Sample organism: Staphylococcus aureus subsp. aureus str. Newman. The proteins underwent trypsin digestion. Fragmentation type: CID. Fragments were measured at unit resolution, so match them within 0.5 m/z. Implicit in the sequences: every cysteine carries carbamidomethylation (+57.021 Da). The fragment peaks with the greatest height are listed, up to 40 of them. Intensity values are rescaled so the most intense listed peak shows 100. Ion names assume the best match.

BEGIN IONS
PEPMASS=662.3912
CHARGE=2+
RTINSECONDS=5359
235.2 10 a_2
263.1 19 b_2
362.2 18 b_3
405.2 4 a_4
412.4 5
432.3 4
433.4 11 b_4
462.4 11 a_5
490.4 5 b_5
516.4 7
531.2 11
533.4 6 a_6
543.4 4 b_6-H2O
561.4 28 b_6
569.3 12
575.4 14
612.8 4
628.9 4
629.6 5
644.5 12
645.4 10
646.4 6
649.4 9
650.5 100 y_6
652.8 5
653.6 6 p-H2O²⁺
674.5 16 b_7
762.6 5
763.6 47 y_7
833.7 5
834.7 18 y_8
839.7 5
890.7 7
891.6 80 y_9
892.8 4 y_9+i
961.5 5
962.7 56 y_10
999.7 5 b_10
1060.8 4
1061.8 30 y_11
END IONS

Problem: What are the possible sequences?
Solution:
1) VYVAGAIPEVGLK(+8.01) (almost certain)

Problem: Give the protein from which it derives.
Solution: Putative 2-hydroxyacid dehydrogenase SAV2305 (SAV2305, Q99RW8), residues 4 to 16.

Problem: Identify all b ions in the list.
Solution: b2, b3, b4, b5, b6, b7 and b10.

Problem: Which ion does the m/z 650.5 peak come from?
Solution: The peak at m/z 650.5 is y_6: the last 6 residues (PEVGLK), charge 1+.

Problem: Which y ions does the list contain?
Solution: y6, y7, y8, y9, y10 and y11.